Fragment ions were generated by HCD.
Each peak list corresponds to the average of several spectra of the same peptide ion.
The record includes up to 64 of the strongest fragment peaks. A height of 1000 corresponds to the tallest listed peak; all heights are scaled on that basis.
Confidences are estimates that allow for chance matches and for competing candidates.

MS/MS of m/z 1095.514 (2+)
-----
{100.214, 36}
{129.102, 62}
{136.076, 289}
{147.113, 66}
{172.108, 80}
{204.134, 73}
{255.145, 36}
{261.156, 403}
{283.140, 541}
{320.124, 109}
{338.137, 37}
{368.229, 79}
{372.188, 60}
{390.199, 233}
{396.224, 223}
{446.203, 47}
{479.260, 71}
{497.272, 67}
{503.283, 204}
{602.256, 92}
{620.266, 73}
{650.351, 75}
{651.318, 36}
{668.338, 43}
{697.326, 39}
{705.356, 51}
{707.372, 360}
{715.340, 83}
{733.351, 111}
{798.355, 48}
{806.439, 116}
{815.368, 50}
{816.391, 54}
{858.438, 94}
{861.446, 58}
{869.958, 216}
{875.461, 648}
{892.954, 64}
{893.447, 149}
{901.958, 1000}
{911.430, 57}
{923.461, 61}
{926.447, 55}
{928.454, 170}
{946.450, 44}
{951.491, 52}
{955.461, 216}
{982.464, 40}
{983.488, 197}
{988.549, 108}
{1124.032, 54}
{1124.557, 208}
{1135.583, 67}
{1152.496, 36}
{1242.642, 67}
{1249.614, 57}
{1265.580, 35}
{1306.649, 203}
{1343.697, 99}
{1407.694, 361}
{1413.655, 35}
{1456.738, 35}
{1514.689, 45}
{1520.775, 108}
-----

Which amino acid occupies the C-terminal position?
The residue is lysine (K).

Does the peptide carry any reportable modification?
Yes, list oxidation on M11 and oxidation on C13.

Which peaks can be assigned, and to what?
m/z 147.113: y1+
m/z 204.134: y2+
m/z 261.156: y3+
m/z 390.199: y4+
m/z 503.283: y5+
m/z 650.351: y6+
m/z 707.372: y7+
m/z 806.439: y8+
m/z 338.137: b3+
m/z 620.266: b6+
m/z 733.351: b7+
m/z 1152.496: b11+
m/z 1265.580: b12+
m/z 129.102: y1-H2O+
m/z 372.188: y4-H2O+
m/z 320.124: b3-H2O+
m/z 602.256: b6-H2O+
m/z 715.340: b7-H2O+
m/z 816.391: b8-H2O+
m/z 705.356: a7+
m/z 283.140: internal PGQ
m/z 396.224: internal PGQI
m/z 446.203: internal YPGQ
m/z 497.272: internal PGQIT
m/z 136.076: immonium Y

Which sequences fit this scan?
- SSYPGQITGNM[Oxidation]IC[Oxidation]VGFLEGGK, probability 0.99

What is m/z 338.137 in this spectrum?
Ion b3+ is the peak at m/z 338.137: the first 3 residues (SSY), charge 1+.

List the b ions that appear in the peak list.
b3, b6, b7, b11 and b12.

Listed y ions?
y1, y2, y3, y4, y5, y6, y7 and y8.